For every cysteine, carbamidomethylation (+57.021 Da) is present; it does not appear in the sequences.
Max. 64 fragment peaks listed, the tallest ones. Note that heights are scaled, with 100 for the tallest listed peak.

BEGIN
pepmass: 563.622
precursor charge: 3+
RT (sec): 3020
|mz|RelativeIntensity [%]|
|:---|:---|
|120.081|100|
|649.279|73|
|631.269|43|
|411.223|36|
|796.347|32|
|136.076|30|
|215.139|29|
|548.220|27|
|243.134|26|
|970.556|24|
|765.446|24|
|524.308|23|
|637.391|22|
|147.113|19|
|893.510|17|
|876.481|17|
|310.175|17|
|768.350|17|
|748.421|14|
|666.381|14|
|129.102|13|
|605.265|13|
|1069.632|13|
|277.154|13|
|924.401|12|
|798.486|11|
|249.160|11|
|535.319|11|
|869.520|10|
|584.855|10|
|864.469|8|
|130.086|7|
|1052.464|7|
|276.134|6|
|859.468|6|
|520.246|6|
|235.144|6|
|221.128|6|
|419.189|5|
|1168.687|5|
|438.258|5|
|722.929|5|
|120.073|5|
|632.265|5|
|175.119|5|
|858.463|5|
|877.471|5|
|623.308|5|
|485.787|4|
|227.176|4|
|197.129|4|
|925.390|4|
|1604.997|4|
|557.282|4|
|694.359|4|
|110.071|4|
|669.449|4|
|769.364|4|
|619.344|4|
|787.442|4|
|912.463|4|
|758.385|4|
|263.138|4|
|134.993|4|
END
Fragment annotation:
m/z 147.11: y1
m/z 310.18: y2
m/z 411.22: y3
m/z 524.31: y4
m/z 637.39: y5
m/z 765.45: y6
m/z 893.51: y7
m/z 419.19: b3
m/z 649.28: b5
m/z 796.35: b6
m/z 924.40: b7
m/z 1052.46: b8
m/z 129.10: y1-H2O
m/z 130.09: y1-NH3
m/z 748.42: y6-NH3
m/z 876.48: y7-NH3
m/z 631.27: b5-H2O
m/z 768.35: a6
m/z 197.13: int IT-H2O
m/z 215.14: int IT
m/z 227.18: int LI
m/z 276.13: int FQ
m/z 120.08: immonium F
m/z 136.08: immonium Y
Likeliest peptide: RMMETFQQLITYK - 0.99
Mods: none; Molecular formula: C75H121N19O21S2; Monoisotopic mass: 1687.8426 Da; Matched intensity: 65%; Cleavages seen: 9 of 12; Order not fixed by the main ion series: R1-M3, E4-T5

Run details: The sample material stems from Homo sapiens. Proteins were cut into peptides with trypsin. The spectra were recorded with HCD fragmentation.